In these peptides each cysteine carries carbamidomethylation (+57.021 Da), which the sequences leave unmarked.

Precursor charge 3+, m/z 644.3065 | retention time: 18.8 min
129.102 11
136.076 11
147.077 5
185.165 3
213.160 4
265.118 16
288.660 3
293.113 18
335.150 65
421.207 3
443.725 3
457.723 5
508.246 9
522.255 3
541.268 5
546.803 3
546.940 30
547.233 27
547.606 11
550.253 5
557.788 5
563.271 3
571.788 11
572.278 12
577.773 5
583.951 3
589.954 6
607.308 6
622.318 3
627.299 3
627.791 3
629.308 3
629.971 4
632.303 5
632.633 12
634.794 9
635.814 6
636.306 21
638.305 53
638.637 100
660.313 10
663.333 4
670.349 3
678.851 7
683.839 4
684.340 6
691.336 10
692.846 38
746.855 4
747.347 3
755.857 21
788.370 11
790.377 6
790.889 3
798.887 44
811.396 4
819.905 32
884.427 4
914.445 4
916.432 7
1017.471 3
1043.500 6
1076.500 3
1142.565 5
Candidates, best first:
#1 YEKELNHTQQLPDCR: almost certain, 99%
Calculated mass: 1929.9003 Da | Precursor error: -1.4 ppm | Bond coverage: 12 of 14
Marked peaks: 136.076 is Y immonium; 265.118 is a2+; 293.113 is b2+; 335.150 is y2+; 421.207 is b3+; 457.723 is b7++; 508.246 is b8++; 522.255 is a4+; 546.940 is y13+++; 547.233 is y4+; 550.253 is b4+; 563.271 is b9-H2O++; 572.278 is b9++; 577.773 is y9++; 589.954 is y14+++; 627.299 is b10-H2O++; 627.791 is b10-NH3++; 634.794 is y10++; 636.306 is b10++; 638.305 is p-H2O+++; 638.637 is p-NH3+++; 660.313 is y5+; 663.333 is b5+; 683.839 is b11-H2O++; 684.340 is b11-NH3++; 691.336 is y11++; 692.846 is b11++; 746.855 is y12-H2O++; 747.347 is y12-NH3++; 755.857 is y12++; 788.370 is y6+; 790.377 is b13-NH3++; 798.887 is b13++; 811.396 is y13-NH3++; 819.905 is y13++; 884.427 is y14++; 914.445 is b7+; 916.432 is y7+; 1017.471 is y8+

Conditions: Conditions of this sample: run type: standard. These are HCD spectra. The peptides are synthetic standards.